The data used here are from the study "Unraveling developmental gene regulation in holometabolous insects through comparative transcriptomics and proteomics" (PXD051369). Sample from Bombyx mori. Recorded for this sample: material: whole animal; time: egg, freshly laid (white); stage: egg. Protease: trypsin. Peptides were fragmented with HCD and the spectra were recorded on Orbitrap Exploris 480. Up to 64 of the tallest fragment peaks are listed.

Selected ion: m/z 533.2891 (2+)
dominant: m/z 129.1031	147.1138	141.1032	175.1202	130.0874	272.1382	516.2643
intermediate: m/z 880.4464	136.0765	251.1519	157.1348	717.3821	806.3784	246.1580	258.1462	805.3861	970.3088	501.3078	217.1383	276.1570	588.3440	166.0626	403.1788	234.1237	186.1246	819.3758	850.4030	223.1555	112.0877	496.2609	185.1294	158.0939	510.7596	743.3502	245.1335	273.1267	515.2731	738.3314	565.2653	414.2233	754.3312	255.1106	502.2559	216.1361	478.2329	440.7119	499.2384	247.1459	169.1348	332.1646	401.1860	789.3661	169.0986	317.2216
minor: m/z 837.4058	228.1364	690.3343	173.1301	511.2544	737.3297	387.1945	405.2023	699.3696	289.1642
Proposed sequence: K[Carbamidomethyl]YESPSGIK
Reliability: likely, 75%
Competing matches: [Carbamidomethyl]-KYESPSGIK (unlikely, 15%)
These differ only in where the modification sits.
Precursor neutral mass: 1064.564 Da
Peaks accounted for (first sequence):
y1 +K	147.1138
y3 +GI	317.2216
y5 +PS	501.3078
y6 +S	588.3440
y7 +E	717.3821
y8 +Y	880.4464
b3 +K[Carbamidomethyl]YE	478.2329
b4 +S	565.2653
b7 +PSG	806.3784
y1-H2O	129.1031
y1-NH3	130.0874
y7-H2O	699.3696
b2-NH3	332.1646
internal-SGI	258.1462
Y immonium	136.0765